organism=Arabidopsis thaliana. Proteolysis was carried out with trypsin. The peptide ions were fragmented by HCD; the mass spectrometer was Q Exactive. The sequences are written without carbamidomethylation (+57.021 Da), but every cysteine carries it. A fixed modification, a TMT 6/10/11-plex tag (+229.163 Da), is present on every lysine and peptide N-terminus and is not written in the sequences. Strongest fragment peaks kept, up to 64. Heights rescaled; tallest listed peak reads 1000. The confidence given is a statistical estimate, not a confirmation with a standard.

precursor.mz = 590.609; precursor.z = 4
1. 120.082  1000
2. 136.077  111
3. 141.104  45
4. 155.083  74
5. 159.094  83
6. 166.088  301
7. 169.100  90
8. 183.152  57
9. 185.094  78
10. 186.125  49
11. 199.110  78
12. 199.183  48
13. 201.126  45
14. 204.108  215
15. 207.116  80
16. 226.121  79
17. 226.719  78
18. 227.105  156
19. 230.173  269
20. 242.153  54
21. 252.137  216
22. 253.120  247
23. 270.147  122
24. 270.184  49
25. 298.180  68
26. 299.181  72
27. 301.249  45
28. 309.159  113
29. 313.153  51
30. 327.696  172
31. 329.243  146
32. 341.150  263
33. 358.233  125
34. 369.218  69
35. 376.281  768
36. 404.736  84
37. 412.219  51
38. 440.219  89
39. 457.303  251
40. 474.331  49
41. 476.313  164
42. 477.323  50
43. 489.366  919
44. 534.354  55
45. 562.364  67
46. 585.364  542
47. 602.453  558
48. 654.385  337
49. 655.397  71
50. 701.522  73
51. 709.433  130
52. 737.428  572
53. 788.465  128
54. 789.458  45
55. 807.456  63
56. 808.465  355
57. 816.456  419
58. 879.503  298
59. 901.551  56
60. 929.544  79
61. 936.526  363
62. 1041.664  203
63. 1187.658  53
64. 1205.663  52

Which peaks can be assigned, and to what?
376.281 y1, 489.366 y2, 602.453 y3, 701.522 y4, 1041.664 y7, 329.243 b1, 476.313 b2, 737.428 b4, 808.465 b5, 879.503 b6, 936.526 b7, 1205.663 b10, 1187.658 b10-H2O, 301.249 a1, 562.364 a3, 709.433 a4, 141.104 internal PA-CO, 155.083 internal GP, 169.100 internal PA, 199.110 internal PE-CO, 226.121 internal AGP, 227.105 internal PE, 252.137 internal PAT-H2O, 270.147 internal PAT, 341.150 internal PEN, 440.219 internal PENV, 120.082 imm(F), 230.173 intact tag, 477.323 b2 isotope

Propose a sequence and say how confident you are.
#1 VFNFAAGPATLPENVLLK - 0.99

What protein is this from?
Phosphoserine aminotransferase 1, chloroplastic (PSAT1, Q96255), residues 73 to 90 (other genes whose proteins hold it: 1).